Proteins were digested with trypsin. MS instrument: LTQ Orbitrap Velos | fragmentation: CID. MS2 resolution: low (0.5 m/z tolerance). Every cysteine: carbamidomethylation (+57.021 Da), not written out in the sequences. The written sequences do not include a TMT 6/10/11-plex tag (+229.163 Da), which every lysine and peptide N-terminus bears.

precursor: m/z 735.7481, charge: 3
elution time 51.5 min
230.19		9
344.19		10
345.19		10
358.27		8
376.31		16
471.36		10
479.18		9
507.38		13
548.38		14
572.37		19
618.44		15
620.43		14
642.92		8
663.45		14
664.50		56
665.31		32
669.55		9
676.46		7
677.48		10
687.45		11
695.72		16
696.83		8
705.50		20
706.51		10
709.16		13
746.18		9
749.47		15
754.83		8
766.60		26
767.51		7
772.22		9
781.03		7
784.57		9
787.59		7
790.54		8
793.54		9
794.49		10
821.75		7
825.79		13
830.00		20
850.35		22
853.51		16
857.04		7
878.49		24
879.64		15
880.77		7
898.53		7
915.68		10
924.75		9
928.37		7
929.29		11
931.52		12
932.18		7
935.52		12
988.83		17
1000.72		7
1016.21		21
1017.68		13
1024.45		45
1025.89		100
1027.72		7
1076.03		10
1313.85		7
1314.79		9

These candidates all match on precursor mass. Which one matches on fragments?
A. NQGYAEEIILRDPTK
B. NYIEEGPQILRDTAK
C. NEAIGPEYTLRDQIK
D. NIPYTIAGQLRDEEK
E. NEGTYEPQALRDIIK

B, that is, NYIEEGPQILRDTAK.

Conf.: 99%
Fragment assignments:
344.19  b(1)
358.27  y(1)-H2O
376.31  y(1)
507.38  b(2)
548.38  y(3)
620.43  b(3)
663.45  y(4)
664.50  y(10)^2
749.47  b(4)
772.22  b(11)^2
784.57  y(12)-H2O^2
793.54  y(12)^2
850.35  y(13)^2
878.49  b(5)
879.64  b(5) iso1
915.68  b(14)^2
931.52  y(14)^2
935.52  b(6)
1027.72  y(7)-H2O